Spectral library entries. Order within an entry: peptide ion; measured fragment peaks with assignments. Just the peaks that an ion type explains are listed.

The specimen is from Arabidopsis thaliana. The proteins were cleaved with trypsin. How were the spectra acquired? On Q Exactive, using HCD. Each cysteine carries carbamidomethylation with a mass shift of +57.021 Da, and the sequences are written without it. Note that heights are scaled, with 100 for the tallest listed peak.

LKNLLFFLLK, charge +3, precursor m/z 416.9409
-----
120.081,100 imm F
667.417,48 y5
520.349,45 y4
260.196,42 y2
295.143,40 int. FF
408.226,31 int. LFF
129.102,31 y1-H2O
373.280,28 y3
147.112,27 y1
469.313,25 b4
261.160,19 int. LF
267.148,19 int. FF-CO
242.186,15 b2
233.166,13 int. LF-CO
339.202,13 b3-NH3
452.284,12 b4-NH3
130.086,12 y1-NH3
582.396,10 b5
356.228,10 b3
228.134,9 int. NL
441.320,8 a4
341.217,8 int. NLL
200.139,7 int. NL-CO
199.181,7 int. LL-CO
227.175,5 int. LL
260.680,5 y4^2
780.502,4 y6
328.235,4 a3
568.371,3 y9^2
-----
Confidence: firm, 99%

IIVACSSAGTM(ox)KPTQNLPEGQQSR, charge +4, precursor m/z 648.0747
-----
801.383,100 y7
401.196,32 y7^2
199.180,31 a2
227.175,27 b2
575.291,14 y5
704.330,12 y6
326.242,8 b3
397.281,4 b4
175.119,3 y1
894.427,3 y16^2
133.043,3 imm C(cam)
783.367,3 y7-H2O
227.103,3 int. PE
838.408,3 b16^2
199.108,3 int. PT
327.168,2 int. PTQ
441.209,2 int. PTQN
557.311,2 b5
232.075,2 int. AC
284.125,2 int. PEG
1354.657,2 y12
1016.988,2 y19^2
392.190,2 y7-H2O^2
171.112,2 int. VA
248.070,2 int. CS
772.876,2 b15-NH3^2
284.199,1 int. IVA
-----
Confidence: firm, 99%